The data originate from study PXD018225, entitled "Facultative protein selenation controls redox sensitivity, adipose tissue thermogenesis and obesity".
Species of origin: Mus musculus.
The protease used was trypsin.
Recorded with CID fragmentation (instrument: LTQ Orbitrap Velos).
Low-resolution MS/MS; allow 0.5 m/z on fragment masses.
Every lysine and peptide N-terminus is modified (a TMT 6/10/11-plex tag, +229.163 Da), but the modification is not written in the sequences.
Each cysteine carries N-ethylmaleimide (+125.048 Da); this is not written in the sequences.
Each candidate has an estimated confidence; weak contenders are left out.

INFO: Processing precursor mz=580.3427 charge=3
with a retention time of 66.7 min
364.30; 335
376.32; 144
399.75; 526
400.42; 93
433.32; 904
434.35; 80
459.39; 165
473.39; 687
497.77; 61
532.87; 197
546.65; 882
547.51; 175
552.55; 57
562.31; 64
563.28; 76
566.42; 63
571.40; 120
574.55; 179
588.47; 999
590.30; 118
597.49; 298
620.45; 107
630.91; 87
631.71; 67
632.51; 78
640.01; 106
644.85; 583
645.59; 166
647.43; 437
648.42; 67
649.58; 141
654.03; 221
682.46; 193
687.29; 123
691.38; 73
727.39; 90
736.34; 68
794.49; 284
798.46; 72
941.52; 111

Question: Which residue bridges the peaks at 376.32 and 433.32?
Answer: The peaks are 57.00 apart, matching glycine (G) with residue mass 57.02.

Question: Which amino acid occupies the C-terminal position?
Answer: K = lysine.

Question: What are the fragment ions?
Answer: y1 (376.32); y2 (433.32); y4 (647.43); y5 (794.49); y6 (941.52); b3 (590.30); b4 (727.39); b4^2 (364.30); b5 (798.46); b5^2 (399.75); b6^2 (473.39); b7^2 (546.65); b8^2 (597.49); b9^2 (654.03); b10^2 (682.46); y7-18^2 (497.77); y8-18^2 (566.42); y9-18^2 (640.01); b8-18^2 (588.47); b9-18^2 (644.85); a3 (562.31); p-18^3 (574.55); y2 13C (434.35); y4 13C (648.42)

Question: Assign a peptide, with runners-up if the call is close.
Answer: NVFHAFFTIGK (99%)

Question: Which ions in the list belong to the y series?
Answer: y1, y2, y4, y5 and y6.

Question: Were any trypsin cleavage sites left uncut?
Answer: It has none.